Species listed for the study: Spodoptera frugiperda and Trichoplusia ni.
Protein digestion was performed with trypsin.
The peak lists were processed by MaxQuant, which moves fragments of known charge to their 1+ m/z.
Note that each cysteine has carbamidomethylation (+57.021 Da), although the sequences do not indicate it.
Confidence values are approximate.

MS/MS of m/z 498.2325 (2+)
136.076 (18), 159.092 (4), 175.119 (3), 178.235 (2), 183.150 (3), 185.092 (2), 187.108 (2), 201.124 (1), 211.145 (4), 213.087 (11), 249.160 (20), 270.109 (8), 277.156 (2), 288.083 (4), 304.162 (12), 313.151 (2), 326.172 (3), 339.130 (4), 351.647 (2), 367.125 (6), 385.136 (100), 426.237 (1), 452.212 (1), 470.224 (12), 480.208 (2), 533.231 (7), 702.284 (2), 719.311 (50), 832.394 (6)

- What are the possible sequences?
  YIWNDER, probability 99%

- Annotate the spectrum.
  136.08 is Imm-Y, 159.09 is Imm-W, 175.12 is y1+, 249.16 is a2+, 277.16 is b2+, 304.16 is y2+, 351.65 is y5-NH3++, 533.23 is y4+, 702.28 is y5-NH3+, 719.31 is y5+, 832.39 is y6+

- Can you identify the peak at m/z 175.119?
  m/z 175.119 is identified as y1+, representing the last residue (R), charge 1+.

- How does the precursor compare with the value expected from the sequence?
  The error is -0.4 ppm relative to the theoretical m/z of 498.2327.